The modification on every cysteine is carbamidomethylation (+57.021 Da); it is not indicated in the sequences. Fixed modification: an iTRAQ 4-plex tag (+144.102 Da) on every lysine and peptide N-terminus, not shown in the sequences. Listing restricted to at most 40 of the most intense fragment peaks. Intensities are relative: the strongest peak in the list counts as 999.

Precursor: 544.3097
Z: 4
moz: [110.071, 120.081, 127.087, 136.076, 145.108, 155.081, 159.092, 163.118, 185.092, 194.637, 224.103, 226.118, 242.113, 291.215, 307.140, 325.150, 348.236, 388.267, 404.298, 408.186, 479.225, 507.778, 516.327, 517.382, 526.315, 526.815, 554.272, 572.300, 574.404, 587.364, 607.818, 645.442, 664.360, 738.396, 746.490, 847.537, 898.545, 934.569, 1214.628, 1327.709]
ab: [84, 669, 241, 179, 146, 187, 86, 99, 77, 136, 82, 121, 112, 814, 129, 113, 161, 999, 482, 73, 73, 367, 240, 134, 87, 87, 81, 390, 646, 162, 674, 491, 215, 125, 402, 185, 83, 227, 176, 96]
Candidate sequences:
1) RWGLEIDEALFLAGAPK [0.99]
Chemical formula: C96[13C]6H160N24[15N]2O26 | Monoisotopic mass: 2173.2139 Da | Error: -1.9 ppm | Explained intensity: 53% | Bonds covered: 8 of 16 | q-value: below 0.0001 | From protein: Cytosolic 5'-nucleotidase 1B (Nt5c1b, Q91YE9) | Species: Mus musculus | Measured neutral mass: 2173.210 Da | Order taken from the database: R1-D7, F11-L12, G14-A15
Assigned peaks: {"y(2)": 388.267, "y(1)": 291.215, "b(9) 2+": 607.818, "imm. F": 120.081, "b(8) 2+": 572.300, "b(7) 2+": 507.778, "y(4)": 516.327, "b(10) 2+": 664.360, "b(9)": 1214.628, "y(5)": 587.364, "whole tag": 145.108, "y(2) 2+": 194.637, "internal GAP": 226.118, "b(10)": 1327.709, "imm. W": 159.092}

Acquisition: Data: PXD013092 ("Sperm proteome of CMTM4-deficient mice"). The sample was taken from Mus musculus. Recorded for this sample: material: sperm; itraq mix: Cmtm4 knockout and wild type. Enzyme: trypsin. MS used: Q Exactive.